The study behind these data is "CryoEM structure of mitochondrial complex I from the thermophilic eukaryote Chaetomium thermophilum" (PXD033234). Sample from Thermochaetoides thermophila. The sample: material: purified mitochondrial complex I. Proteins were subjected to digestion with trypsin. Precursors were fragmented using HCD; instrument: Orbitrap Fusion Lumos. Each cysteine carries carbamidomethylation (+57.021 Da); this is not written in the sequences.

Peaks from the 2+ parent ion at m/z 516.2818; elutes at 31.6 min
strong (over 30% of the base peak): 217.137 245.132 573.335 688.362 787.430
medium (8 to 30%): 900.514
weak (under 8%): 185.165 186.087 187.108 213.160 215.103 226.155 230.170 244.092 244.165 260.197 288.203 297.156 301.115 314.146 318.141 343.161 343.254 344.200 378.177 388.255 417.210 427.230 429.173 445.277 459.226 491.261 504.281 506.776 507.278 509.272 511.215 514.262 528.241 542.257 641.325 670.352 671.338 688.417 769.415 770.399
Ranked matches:
1. MLVDGAGQIK - 99%
Mods: none
Mass error: +0.9 ppm
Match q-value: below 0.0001
Protein match: T-complex protein 1 subunit zeta (CTHT_0019120, G0S2Z9)
Position in protein: 46-55
Species: Chaetomium thermophilum
Stretches of unproven order: G5-A6, I9-K10
Peak labels:
217.14 → a2
787.43 → y8
688.36 → y7
245.13 → b2
573.34 → y6
900.51 → y9
445.28 → y4
185.17 → internal LV-28
507.28 → p-18^2
260.20 → y2
344.20 → b3
770.40 → y8-17
769.42 → y8-18
670.35 → y7-18
215.10 → internal VD
213.16 → internal LV
314.15 → internal GAGQ
186.09 → internal GQ
244.09 → internal DGA
671.34 → y7-17
388.26 → y3
459.23 → b4
301.12 → internal DGAG
187.11 → internal VD-28
343.16 → internal VDGA